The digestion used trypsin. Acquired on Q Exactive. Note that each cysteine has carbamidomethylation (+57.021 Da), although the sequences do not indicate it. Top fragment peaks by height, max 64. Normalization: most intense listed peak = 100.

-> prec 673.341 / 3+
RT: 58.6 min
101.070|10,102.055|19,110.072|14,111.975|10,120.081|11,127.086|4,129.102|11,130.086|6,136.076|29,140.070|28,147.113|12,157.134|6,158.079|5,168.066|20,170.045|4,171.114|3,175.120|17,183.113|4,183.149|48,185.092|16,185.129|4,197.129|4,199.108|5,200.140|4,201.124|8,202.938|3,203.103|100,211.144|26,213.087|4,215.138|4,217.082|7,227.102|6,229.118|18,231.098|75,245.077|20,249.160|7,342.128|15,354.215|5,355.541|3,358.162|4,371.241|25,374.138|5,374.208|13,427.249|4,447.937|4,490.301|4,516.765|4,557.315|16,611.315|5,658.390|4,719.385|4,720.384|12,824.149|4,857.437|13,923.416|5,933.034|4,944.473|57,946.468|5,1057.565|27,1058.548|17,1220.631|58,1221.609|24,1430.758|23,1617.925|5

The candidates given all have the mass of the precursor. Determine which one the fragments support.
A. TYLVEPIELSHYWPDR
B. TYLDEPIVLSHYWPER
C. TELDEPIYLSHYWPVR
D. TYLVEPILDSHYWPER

C; TELDEPIYLSHYWPVR. b and y ions matched in the spectrum: 1 for A, 1 for B, 10 for C and 1 for D.

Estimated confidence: 99%
Fragment assignments: 102.055 is immonium E | 110.072 is immonium H | 136.076 is immonium Y | 175.120 is y1 | 183.113 is internal-LS-H2O | 183.149 is internal-PI-CO | 197.129 is internal-PV | 199.108 is internal-EP-CO | 201.124 is internal-LS | 203.103 is a2 | 211.144 is internal-PI | 213.087 is b2-H2O | 217.082 is internal-DE-CO | 227.102 is internal-EP | 229.118 is internal-LD | 231.098 is b2 | 245.077 is internal-DE | 342.128 is internal-DEP | 354.215 is y3-NH3 | 358.162 is internal-ELD | 371.241 is y3 | 374.208 is internal-PIY | 557.315 is y4 | 720.384 is y5 | 857.437 is y6 | 944.473 is y7 | 1057.565 is y8 | 1220.631 is y9 | 1430.758 is y11